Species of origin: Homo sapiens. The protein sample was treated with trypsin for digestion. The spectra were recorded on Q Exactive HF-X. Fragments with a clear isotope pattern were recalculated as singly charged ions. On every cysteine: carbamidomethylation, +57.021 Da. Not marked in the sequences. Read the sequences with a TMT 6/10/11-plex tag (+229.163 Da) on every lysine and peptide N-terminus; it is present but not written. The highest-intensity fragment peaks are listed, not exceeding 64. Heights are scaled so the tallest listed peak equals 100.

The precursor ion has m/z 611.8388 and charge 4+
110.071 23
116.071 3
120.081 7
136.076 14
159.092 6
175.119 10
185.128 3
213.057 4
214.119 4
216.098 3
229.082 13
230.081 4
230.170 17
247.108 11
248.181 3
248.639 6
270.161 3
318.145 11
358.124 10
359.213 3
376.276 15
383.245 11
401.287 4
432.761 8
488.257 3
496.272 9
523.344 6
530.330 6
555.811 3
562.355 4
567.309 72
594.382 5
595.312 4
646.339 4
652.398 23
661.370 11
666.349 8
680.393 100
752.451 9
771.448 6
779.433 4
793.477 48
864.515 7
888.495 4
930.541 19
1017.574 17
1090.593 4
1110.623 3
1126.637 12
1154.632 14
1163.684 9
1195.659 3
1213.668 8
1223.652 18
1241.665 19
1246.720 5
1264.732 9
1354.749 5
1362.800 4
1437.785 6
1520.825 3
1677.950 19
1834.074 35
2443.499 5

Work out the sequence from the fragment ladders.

The uncharged mass of the precursor at m/z 611.8388 (4+) is 2443.326 Da.

Start at 19.018 (water plus a proton) and follow the y series from the C-terminus:
y1 175.119: +156.101 = R
y3 401.287: +226.168 = tentatively L/I + L/I
y4 530.330: +129.043 = E
y5 661.370: +131.040 = M
y7 888.495: +227.125 = a mass that would fit A + R, or L/I + N, or Q + V
y9 1090.593: +202.098 = tentatively T + T
Intact peptide (MH+) less the final y ion: 1353.74 = an unresolved gap

Start at 1.007 (a proton) and follow the b series from the N-terminus:
b 930.541: +929.534 = an unresolved gap
b 1017.574: +87.033 = S
b 1154.632: +137.058 = H
b 1241.665: +87.033 = S
b 1354.749: +113.084 = L/I

Partial sequence: (929.534 Da)SHSL(202.098 Da)(227.125 Da)ME(226.168 Da)R. Any L could be I.

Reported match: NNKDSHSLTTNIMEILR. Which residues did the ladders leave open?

(tmt)-NNK(tmt)D accounts for the 929.534 gap (calc. 929.534).
TT accounts for the 202.098 gap (calc. 202.095).
NI accounts for the 227.125 gap (calc. 227.127).
IL accounts for the 226.168 gap (calc. 226.168).
The whole peptide comes to 2443.326 Da, against 2443.326 measured.

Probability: 99%
Peak identities: y1 +R at 175.119 | y3 +IL at 401.287 | y4 +E at 530.330 | y5 +M at 661.370 | y7 +NI at 888.495 | y9 +TT at 1090.593 | b4 at 930.541 | b5 +S at 1017.574 | b6 +H at 1154.632 | b7 +S at 1241.665 | b8 +L at 1354.749 | b7-H2O at 1223.652 | b9-H2O at 1437.785 | a6 at 1126.637 | a7 at 1213.668 | Imm-H at 110.071 | tag ion at 230.170